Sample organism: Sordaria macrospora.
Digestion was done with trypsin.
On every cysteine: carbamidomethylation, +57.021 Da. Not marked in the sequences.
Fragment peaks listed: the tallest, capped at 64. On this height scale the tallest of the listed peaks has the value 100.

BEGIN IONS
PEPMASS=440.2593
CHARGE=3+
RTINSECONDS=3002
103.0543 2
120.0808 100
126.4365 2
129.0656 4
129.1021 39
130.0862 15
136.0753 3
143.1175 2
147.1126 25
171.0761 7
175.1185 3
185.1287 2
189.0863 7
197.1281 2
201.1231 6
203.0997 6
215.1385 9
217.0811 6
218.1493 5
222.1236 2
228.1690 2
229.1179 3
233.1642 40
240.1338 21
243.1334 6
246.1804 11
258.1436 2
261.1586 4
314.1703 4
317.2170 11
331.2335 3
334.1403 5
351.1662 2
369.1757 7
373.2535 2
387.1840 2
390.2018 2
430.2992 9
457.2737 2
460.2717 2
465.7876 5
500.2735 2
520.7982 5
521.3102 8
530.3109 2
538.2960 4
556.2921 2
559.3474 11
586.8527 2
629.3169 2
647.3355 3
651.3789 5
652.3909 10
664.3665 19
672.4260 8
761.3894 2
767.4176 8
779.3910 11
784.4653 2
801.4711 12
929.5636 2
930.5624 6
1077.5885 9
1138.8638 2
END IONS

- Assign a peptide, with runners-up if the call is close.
  FIEKEIELAVK [confident, 99%]

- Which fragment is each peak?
  147.1126 → y1
246.1804 → y2
317.2170 → y3
430.2992 → y4
559.3474 → y5
672.4260 → y6
801.4711 → y7
929.5636 → y8
261.1586 → b2
390.2018 → b3
647.3355 → b5
129.1021 → y1-H2O
130.0862 → y1-NH3
228.1690 → y2-H2O
520.7982 → y9-H2O++
233.1642 → a2
185.1287 → int. LA
215.1385 → int. IE-CO
240.1338 → int. EK-H2O
243.1334 → int. IE
258.1436 → int. EK
314.1703 → int. ELA
369.1757 → int. EKE-H2O
387.1840 → int. EKE
500.2735 → int. IEKE
120.0808 → Imm-F

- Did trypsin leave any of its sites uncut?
  1 missed: after K4.

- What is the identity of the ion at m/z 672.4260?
  The peak at m/z 672.4260 is y6: the last 6 residues (IELAVK), charge 1+.